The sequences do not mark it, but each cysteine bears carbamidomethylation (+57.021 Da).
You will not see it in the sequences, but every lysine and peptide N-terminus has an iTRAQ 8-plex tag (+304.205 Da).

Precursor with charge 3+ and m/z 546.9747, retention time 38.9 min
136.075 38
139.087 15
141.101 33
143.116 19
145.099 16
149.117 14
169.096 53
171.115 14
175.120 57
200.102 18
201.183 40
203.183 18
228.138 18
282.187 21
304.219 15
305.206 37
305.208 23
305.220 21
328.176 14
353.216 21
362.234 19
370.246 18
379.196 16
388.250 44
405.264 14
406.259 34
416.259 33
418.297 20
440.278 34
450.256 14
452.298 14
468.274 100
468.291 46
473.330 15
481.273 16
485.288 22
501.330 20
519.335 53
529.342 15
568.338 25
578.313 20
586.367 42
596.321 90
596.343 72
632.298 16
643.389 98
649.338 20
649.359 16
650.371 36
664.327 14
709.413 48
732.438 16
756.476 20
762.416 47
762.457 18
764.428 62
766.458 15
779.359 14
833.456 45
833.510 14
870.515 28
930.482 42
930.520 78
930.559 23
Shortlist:
1) YQIPALAQAGFR [high, 99%]
Formula: C69[13C]7H119N20[15N]O19
Error: -10.6 ppm
Backbone bonds with an ion: 8 of 11
From protein: AB hydrolase-1 domain-containing protein (EPHX2, A0ABI7ZL20)
Position in protein: 275-286
Species: Felis catus
Precursor neutral mass: 1637.902 Da
Peak assignments: 136.075 (imm(Y)), 175.120 (y1), 353.216 (int(PALA)), 440.278 (a1), 468.274 (b1), 481.273 (int(PALAQ)), 568.338 (a2), 578.313 (y5), 596.343 (b2), 649.338 (y6), 709.413 (b3), 762.416 (y7), 833.456 (y8), 930.520 (y9)

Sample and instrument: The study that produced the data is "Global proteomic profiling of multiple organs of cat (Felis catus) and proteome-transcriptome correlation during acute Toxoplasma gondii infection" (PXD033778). The origin of the sample is Felis catus. Sample details: time: 7 days post-infection. Digestion protease: trypsin. MS instrument: TripleTOF 5600.